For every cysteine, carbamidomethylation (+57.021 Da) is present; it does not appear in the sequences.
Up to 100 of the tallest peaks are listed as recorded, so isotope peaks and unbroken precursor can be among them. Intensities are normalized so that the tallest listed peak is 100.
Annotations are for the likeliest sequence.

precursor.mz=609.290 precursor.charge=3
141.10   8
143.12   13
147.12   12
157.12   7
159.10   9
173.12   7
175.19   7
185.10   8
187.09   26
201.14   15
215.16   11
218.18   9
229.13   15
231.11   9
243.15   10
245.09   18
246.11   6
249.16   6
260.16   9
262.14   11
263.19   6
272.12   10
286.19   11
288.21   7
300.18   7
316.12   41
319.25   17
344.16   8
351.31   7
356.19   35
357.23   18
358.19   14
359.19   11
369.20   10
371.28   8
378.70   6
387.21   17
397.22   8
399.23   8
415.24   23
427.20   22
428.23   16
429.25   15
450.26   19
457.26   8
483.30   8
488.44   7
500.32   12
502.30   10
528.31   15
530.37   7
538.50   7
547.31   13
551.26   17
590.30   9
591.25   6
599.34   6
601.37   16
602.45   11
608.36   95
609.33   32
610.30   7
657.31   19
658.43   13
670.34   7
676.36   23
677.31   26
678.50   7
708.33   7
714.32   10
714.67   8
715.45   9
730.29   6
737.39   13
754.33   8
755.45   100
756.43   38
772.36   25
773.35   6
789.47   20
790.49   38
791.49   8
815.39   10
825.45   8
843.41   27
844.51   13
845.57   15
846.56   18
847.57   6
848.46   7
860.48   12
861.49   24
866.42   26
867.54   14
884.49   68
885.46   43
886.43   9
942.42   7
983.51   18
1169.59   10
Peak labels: 147.12 [y(1)], 159.10 [a(2)], 187.09 [b(2)], 201.14 [y(2)-NH3], 218.18 [y(2)], 288.21 [a(3)], 316.12 [b(3)], 319.25 [y(3)], 397.22 [b(4)-H2O], 415.24 [b(4)], 450.26 [y(4)], 500.32 [a(5)], 528.31 [b(5)], 551.26 [y(5)], 590.30 [y(6)-H2O], 657.31 [b(6)], 737.39 [y(7)-H2O], 754.33 [b(7)-H2O or b(14) 2+], 755.45 [y(7)], 756.43 [y(7) isotope], 772.36 [b(7)], 773.35 [b(7) isotope], 843.41 [b(8)], 844.51 [b(8) isotope], 884.49 [y(8)], 885.46 [y(8) isotope], 942.42 [b(9)], 983.51 [y(9)], 1169.59 [y(11)]
Ranking:
1. ADEVLEDAVEFGTMTAK (confidence 99%)
Formula: C78H124N18O30S
Calculated monoisotopic mass: 1824.8451 Da
Matched intensity: 40%
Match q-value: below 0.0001
Species: Nitrosopumilus maritimus
Neutral mass: 1824.848 Da
Residues whose order the peaks leave open: A1-D2, F11-G12

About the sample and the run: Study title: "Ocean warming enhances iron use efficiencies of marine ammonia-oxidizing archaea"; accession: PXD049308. The analysed material came from Nitrosopumilus maritimus SCM1. Experimental condition: strain: SCM1; material: whole cells; medium: trace metal clean medium with 1 mM ammonia. The sample was digested using trypsin. The measurements were made on Orbitrap Fusion. Fragment m/z values are accurate only to about 0.5.